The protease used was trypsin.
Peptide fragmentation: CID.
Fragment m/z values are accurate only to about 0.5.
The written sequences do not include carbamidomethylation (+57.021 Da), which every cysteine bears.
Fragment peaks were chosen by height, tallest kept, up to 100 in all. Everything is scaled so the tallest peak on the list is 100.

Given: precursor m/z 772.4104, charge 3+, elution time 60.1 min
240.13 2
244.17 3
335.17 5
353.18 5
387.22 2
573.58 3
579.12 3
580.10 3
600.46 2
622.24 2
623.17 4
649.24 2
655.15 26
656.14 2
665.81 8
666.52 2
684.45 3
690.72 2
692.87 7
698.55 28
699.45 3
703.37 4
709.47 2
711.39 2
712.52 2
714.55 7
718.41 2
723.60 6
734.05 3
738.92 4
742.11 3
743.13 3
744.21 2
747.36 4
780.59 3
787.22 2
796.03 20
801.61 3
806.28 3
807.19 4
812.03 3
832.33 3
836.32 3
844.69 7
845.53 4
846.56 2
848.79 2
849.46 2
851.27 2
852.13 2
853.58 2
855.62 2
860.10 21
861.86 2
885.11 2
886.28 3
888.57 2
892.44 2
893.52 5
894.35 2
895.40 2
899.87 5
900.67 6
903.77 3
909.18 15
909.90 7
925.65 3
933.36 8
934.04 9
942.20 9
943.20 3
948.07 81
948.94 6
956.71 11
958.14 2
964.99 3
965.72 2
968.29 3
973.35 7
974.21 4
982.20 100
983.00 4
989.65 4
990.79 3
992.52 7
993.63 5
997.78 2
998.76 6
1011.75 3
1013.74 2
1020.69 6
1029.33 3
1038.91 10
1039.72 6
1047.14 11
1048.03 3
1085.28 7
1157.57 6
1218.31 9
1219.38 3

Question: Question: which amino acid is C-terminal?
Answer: Lysine [K].

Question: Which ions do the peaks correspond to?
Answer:
- y5, 703.37
- y6 +E, 832.33
- y9 +PVE, 1157.57
- y12++ +YNR, 796.03
- y13++ +K, 860.10
- y15++ +PF, 982.20
- y15+++, 655.15
- y16++ +I, 1038.91
- b2 +[-17.0265]-QK, 240.13
- b3 +I, 353.18
- b7, 888.57
- b15++, 956.71

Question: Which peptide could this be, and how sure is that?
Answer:
  [-17.0265]-QKIPFKYNRPVEEWLQEK: 99%

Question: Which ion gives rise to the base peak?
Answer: For m/z 982.20, the assignment is y15++: the last 15 residues (PFKYNRPVEEWLQEK), charge 2+.